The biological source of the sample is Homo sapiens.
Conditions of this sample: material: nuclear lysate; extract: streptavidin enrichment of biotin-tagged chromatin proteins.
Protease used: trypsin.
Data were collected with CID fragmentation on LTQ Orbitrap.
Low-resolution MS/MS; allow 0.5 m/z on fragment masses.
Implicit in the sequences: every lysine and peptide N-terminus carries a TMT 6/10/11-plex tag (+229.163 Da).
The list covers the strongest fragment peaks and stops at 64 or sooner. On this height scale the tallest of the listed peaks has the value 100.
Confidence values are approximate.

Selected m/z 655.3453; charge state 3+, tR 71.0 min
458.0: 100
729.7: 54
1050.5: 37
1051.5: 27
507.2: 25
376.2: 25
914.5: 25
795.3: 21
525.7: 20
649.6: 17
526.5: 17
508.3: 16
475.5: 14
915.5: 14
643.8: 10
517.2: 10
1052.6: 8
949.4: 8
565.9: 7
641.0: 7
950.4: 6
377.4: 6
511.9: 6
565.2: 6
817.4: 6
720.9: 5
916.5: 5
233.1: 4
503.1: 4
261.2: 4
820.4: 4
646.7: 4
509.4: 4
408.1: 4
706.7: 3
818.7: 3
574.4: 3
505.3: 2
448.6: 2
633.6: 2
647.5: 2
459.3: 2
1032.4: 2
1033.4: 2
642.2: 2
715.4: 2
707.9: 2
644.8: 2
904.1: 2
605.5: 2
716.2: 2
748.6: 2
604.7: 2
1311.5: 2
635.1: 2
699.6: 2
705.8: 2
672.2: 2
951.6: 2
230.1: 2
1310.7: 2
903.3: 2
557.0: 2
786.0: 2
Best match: FLDTNETPYFMK, 99%
Elemental formula: C86[13C]8H140N16[15N]2O25S; Calculated monoisotopic mass: 1963.0167 Da; Precursor error: -1.3 ppm; Backbone bonds with an ion: 6 of 11; Protein match: X-ray repair cross-complementing protein 5 (XRCC5, P13010); Organism: Homo sapiens; Cleavage: one end was not made by the enzyme
Marked peaks:
458.0: 100 = y5++
729.7: 54 = b10++
1050.5: 37 = b7+
1051.5: 27 = b7+ M+1
507.2: 25 = y2+
376.2: 25 = y1+
914.5: 25 = y5+
795.3: 21 = b11++
525.7: 20 = b7++
649.6: 17 = precursor-H2O+++
526.5: 17 = none
508.3: 16 = none
475.5: 14 = b6++
915.5: 14 = y5+ M+1
643.8: 10 = none
517.2: 10 = b7-H2O++ or b7-NH3++
1052.6: 8 = none
949.4: 8 = b6+
565.9: 7 = none
641.0: 7 = none
950.4: 6 = none
377.4: 6 = y1+ M+1
511.9: 6 = none
565.2: 6 = b8-H2O++
817.4: 6 = y4+
720.9: 5 = none
916.5: 5 = none
233.1: 4 = none
503.1: 4 = none
261.2: 4 = none
820.4: 4 = b5+
646.7: 4 = b9-H2O++
509.4: 4 = none
408.1: 4 = none
706.7: 3 = none
818.7: 3 = none
574.4: 3 = b8++
505.3: 2 = none
448.6: 2 = none
633.6: 2 = none
647.5: 2 = none
459.3: 2 = none
1032.4: 2 = b7-H2O+
1033.4: 2 = none
642.2: 2 = none
715.4: 2 = none
707.9: 2 = none
644.8: 2 = none
904.1: 2 = none
605.5: 2 = none
716.2: 2 = none
748.6: 2 = none
604.7: 2 = none
1311.5: 2 = none
635.1: 2 = none
699.6: 2 = none
705.8: 2 = none
672.2: 2 = none
951.6: 2 = none
230.1: 2 = none
1310.7: 2 = none
903.3: 2 = none
557.0: 2 = none
786.0: 2 = none